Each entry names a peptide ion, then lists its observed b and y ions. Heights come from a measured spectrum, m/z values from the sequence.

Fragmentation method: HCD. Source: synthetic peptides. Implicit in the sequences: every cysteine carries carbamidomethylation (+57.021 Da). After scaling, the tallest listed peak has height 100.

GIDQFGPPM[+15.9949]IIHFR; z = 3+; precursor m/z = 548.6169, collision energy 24
171.11 16 b2
175.12 2 y1
286.14 11 b3
322.19 2 y2
414.20 5 b4
459.25 6 y3
465.25 6 y7^2
513.78 49 y8^2
542.29 100 y9^2
561.27 6 b5
572.33 5 y4
615.83 70 y10^2
679.86 9 y11^2
737.37 40 y12^2
929.50 10 y7
1083.58 2 y9

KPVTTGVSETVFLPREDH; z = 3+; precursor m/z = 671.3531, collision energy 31
156.08 43 y1
226.15 8 b2
271.10 5 y2
325.22 13 b3
327.15 15 y5^2
383.70 10 y6^2
385.72 2 b8^2
426.27 5 b4
450.25 2 b9^2
457.23 19 y7^2
500.77 9 b10^2
506.76 7 y8^2
527.32 8 b5
550.30 2 b11^2
556.25 3 y4
557.29 4 y9^2
584.34 6 b6
621.81 2 y10^2
653.30 100 y5
683.41 20 b7
743.37 4 y13^2
766.38 36 y6
770.44 9 b8
793.89 3 y14^2
844.42 9 y15^2
871.48 5 b16^2
893.95 4 y16^2
899.48 18 b9
913.45 77 y7
928.99 8 b17^2
942.48 5 y17^2
1000.53 22 b10
1012.52 15 y8
1099.60 15 b11
1113.57 11 y9
1242.61 3 y10
1246.67 8 b12
1329.64 9 y11
1359.75 1 b13

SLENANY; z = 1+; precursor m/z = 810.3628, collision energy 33
201.12 95 b2
296.12 44 y2
330.17 34 b3
444.21 36 b4
515.25 100 b5
629.29 15 b6

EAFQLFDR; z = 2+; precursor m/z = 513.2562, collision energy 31
175.12 27 y1
201.09 21 b2
290.15 18 y2
339.68 2 y5^2
348.16 3 b3
413.22 4 y6^2
437.21 65 y3
476.21 2 b4
550.30 100 y4
678.36 49 y5
825.43 35 y6
896.46 5 y7

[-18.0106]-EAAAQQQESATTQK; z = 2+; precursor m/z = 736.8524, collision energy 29
147.11 24 y1
254.11 49 b3
275.17 19 y2
325.15 100 b4
376.22 49 y3
453.21 47 b5
477.27 53 y4
510.75 9 y9^2
548.30 33 y5
574.78 9 y10^2
581.27 35 b6
610.30 8 y11^2
635.34 75 y6
645.82 5 y12^2
709.33 20 b7
764.38 81 y7
838.37 24 b8
892.44 95 y8
925.40 5 b9
1020.50 99 y9
1148.55 29 y10